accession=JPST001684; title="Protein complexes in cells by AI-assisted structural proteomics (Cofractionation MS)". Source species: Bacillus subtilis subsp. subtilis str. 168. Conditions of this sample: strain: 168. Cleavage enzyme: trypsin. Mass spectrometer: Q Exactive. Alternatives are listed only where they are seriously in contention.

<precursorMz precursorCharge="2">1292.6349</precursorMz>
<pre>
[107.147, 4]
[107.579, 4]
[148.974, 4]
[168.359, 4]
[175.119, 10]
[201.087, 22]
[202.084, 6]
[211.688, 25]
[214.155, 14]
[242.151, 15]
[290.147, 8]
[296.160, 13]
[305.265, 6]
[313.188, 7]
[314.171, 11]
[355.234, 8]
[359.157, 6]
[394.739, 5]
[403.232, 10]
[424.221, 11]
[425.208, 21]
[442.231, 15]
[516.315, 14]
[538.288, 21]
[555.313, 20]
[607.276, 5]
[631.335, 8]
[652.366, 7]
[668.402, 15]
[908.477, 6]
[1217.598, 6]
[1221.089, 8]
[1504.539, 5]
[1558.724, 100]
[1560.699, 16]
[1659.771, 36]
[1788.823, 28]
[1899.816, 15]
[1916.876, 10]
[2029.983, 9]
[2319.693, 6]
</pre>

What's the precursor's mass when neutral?
2583.255 Da, i.e. (m/z − 1.00728) × 2.

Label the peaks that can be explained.
y1 +R 175.119 | y2 +D 290.147 | y3 +L 403.232 | y4 +L 516.315 | y5 +D 631.335 | y10 1217.598 | y13 +PED 1558.724 | y14 +T 1659.771 | y15 +E 1788.823 | y16 +Q 1916.876 | y17 +L 2029.983 | b2 +QI 242.151 | b3 +A 313.188 | b4 +E 442.231 | b5 +L 555.313 | b6 +L 668.402 | b3-NH3 296.160 | b4-H2O 424.221 | b4-NH3 425.208 | b5-NH3 538.288 | b8-NH3 908.477 | a2 214.155 | int AE 201.087 | int IAE 314.171 | int LLQ 355.234 | int QET 359.157

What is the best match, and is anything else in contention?
QIAELLQETPEDITDQEDLLDR [99%]